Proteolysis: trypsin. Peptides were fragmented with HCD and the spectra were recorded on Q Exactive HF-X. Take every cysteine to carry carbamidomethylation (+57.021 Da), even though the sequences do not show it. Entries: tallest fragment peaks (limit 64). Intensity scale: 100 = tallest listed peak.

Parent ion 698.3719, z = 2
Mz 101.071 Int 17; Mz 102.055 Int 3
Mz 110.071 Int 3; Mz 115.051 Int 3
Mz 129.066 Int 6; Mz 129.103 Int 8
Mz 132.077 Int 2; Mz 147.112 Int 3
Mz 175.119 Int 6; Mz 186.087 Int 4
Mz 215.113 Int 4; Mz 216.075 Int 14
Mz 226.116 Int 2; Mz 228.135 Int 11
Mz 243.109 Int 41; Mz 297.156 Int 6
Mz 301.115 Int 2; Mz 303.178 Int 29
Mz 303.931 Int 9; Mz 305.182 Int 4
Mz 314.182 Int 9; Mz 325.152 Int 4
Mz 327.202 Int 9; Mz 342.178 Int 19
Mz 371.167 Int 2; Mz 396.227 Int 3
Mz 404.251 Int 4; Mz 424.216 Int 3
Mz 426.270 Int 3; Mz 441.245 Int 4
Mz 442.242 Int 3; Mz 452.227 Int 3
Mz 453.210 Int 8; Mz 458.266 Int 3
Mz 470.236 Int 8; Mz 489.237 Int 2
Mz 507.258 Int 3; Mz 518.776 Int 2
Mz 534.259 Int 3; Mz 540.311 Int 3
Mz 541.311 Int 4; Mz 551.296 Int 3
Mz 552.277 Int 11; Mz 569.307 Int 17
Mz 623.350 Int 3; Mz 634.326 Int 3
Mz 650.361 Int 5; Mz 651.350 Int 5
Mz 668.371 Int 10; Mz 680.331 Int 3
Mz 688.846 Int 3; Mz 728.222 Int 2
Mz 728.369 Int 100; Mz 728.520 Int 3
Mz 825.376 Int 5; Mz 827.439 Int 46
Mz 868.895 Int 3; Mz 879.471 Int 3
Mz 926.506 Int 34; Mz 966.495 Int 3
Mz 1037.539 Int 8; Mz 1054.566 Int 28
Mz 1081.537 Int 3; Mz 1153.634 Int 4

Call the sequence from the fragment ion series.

From precursor m/z 698.3719 and charge 2+, the neutral mass comes to 1394.729 Da.

y series, C-terminal end first, starting from the mass of water plus a proton (19.018):
y1 175.119: +156.101 = R
y2 303.178: +128.059 = Q
y4 489.237: +186.059 = a gap that fits A + D, or E + G (order open)
y ion 728.369: +239.132 = a gap, not read here
y ion 827.439: +99.070 = V
y ion 926.506: +99.067 = V
y ion 1054.566: +128.060 = Q
y ion 1153.634: +99.068 = V
Whole peptide (MH+) minus the last y ion: 242.10 = a gap that fits N + Q (order open)

b series, N-terminal end first, starting from the mass of a proton (1.007):
b ion 115.051: +114.044 = a gap consistent with N, or G + G
b ion 243.109: +128.058 = Q
b ion 342.178: +99.069 = V
b ion 470.236: +128.058 = Q
b ion 569.307: +99.071 = V
b ion 668.371: +99.064 = V

That gives (114.044 Da)QVQVV(239.132 Da)(186.059 Da)QR; these steps do not settle the rest.

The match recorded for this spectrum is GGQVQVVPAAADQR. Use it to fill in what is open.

114.044: GG, 114.043 by calculation
239.132: PAA, 239.127 by calculation
186.059: AD, 186.064 by calculation
The peptide's calculated mass is 1394.727 Da.

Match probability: 99%
Annotated peaks:
| m/z | ion |
|---|---|
| 175.12 | y1 |
| 303.18 | y2 |
| 489.24 | y4 |
| 728.37 | y7 |
| 827.44 | y8 |
| 926.51 | y9 |
| 1054.57 | y10 |
| 1153.63 | y11 |
| 115.05 | b2 |
| 243.11 | b3 |
| 342.18 | b4 |
| 470.24 | b5 |
| 569.31 | b6 |
| 668.37 | b7 |
| 1037.54 | y10-NH3 |
| 518.78 | y10-H2O^2+ |
| 325.15 | b4-NH3 |
| 452.23 | b5-H2O |
| 453.21 | b5-NH3 |
| 551.30 | b6-H2O |
| 552.28 | b6-NH3 |
| 650.36 | b7-H2O |
| 651.35 | b7-NH3 |
| 215.11 | a3 |
| 314.18 | a4 |
| 442.24 | a5 |
| 541.31 | a6 |
| 186.09 | internal GQ |
| 228.14 | internal QV |
| 327.20 | internal VQV |
| 426.27 | internal VQVV |
| 101.07 | Q immonium |